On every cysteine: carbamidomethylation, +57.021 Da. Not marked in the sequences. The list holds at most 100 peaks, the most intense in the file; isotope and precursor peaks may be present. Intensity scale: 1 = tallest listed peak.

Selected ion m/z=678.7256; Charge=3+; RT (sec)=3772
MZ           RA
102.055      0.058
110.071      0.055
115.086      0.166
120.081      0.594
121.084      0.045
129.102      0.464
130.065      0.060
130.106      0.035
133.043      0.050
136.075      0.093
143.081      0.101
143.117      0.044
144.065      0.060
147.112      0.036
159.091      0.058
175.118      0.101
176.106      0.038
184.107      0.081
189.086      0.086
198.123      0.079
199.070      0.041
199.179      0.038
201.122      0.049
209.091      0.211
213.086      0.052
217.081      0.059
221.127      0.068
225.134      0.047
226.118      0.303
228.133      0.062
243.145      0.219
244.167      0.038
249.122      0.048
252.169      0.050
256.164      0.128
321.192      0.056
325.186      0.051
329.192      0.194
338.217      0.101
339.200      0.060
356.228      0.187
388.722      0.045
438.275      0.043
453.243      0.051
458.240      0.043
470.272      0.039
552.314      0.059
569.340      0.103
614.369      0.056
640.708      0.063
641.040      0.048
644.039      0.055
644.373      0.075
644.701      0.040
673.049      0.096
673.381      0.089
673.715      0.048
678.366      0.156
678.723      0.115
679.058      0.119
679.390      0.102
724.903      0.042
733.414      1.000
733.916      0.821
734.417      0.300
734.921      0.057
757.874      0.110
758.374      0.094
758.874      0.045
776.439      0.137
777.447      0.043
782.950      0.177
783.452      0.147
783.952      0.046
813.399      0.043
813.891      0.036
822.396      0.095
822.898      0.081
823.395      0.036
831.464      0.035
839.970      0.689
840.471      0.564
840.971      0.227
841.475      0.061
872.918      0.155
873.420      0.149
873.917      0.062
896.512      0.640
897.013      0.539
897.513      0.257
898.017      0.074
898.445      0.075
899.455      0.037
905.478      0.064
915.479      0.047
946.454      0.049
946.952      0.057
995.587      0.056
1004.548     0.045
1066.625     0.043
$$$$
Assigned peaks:
102.055	imm. E
120.081	imm. F
121.084	imm. F isotope
175.118	y1
225.134	b2-H2O
226.118	b2-NH3
228.133	internal-LN
243.145	b2
325.186	b6-NH3^2+
329.192	y3
338.217	b3-H2O
339.200	b3-NH3
356.228	b3
388.722	b7-H2O^2+
453.243	b4-NH3
458.240	y4
470.272	b4
552.314	b5-NH3
569.340	b5
640.708	y17^3+
641.040	y17^3+ isotope
673.049	p-NH3^3+
673.381	p-NH3^3+ isotope
673.715	p-NH3^3+ 2nd isotope
678.723	p^3+
679.058	p^3+ isotope
679.390	p^3+ 2nd isotope
724.903	y13-NH3^2+
733.414	y13^2+
733.916	y13^2+ isotope
734.417	y13^2+ 2nd isotope
734.921	y13^2+ 3rd isotope
776.439	b7-H2O
777.447	b7-H2O isotope
782.950	y14^2+
783.452	y14^2+ isotope
783.952	y14^2+ 2nd isotope
831.464	y15-NH3^2+
839.970	y15^2+
840.471	y15^2+ isotope
840.971	y15^2+ 2nd isotope
841.475	y15^2+ 3rd isotope
896.512	y16^2+
897.013	y16^2+ isotope
897.513	y16^2+ 2nd isotope
898.017	y16^2+ 3rd isotope
898.445	y8-NH3
899.455	y8-NH3 isotope
915.479	y8
Suggested sequence: NKLNVPQVLLPFGREPGR
Confidence: 99%
Molecular formula: C92H152N28O24 | Monoisotopic mass: 2033.1534 Da | Precursor mass error: +0.8 ppm | Share of listed intensity explained: 69% | Bonds covered: 9 of 17 | From protein: Nuclear pore membrane glycoprotein 210-like (NUP210L, Q5VU65) | Position in protein: 37-54 | Measured neutral mass: 2033.155 Da | Order not shown by the fragments: P6-L10, P11-R14, P16-G17

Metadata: The biological source of the sample is Homo sapiens. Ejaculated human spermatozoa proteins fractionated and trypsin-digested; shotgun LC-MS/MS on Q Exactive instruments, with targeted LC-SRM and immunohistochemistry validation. Recorded for this sample: material: ejaculated spermatozoa. Fragmentation = HCD.